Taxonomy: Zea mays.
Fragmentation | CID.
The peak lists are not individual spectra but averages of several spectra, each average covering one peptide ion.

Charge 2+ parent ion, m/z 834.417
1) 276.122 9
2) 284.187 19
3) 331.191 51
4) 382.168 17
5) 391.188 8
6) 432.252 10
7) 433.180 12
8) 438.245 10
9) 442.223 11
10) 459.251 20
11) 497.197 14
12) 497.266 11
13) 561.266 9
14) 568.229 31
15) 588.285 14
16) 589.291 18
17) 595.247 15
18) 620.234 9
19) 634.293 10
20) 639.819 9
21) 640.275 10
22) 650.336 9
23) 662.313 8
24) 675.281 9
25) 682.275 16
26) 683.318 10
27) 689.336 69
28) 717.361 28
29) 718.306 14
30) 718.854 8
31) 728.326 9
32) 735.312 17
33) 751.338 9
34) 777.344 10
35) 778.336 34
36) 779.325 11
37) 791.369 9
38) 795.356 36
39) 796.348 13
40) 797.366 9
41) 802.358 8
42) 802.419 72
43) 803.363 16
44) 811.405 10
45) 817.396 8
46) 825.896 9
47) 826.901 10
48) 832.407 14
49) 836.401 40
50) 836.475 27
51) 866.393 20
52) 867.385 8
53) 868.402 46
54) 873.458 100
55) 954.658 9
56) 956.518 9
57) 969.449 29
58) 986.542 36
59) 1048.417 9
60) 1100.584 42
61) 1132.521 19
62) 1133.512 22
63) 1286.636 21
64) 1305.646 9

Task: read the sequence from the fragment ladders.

Converting the precursor at m/z 834.417 (2+) to neutral mass gives 1666.819 Da.

From the C-terminus, the y series, with water plus one proton (19.018) as its origin:
y? 331.191: +312.173 = a stretch of undetermined residues
y? 459.251: +128.060 = Q
y? 588.285: +129.034 = E
y? 689.336: +101.051 = T
y? 802.419: +113.083 = L/I
y? 873.458: +71.039 = A
y? 986.542: +113.084 = L/I
y? 1100.584: +114.042 = N
y? 1286.636: +186.052 = maybe A + D, or E + G; order not shown
From the end of the y ladder to the whole peptide (MH+): 381.19 = a stretch of undetermined residues

b series, read from the N-terminus, starting from a proton (1.007):
b? 382.168: +381.161 = a stretch of undetermined residues
b? 497.197: +115.029 = D
b? 568.229: +71.032 = A
b? 682.275: +114.046 = N
b? 795.356: +113.081 = L/I
b? 866.393: +71.037 = A

Partial sequence: {381.161}DANLALTEQ{312.173}. L = Leu or Ile.

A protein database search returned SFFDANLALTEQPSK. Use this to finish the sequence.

The gap of 381.161 is SFF, calculated 381.169.
The gap of 312.173 is PSK, calculated 312.180.
Whole peptide: calculated 1666.820 Da, measured 1666.819.

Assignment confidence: firm
What each peak is: 331.191 y3 | 459.251 y4 | 588.285 y5 | 689.336 y6 | 802.419 y7 | 873.458 y8 | 986.542 y9 | 1100.584 y10 | 1286.636 y12 | 717.361 y13++ | 382.168 b3 | 497.197 b4 | 568.229 b5 | 682.275 b6 | 795.356 b7 | 866.393 b8 | 442.223 y4-NH3 | 777.344 b7-H2O | 778.336 b7-NH3 | 825.896 p-NH3++ | 796.348 b7 isotope | 867.385 b8 isotope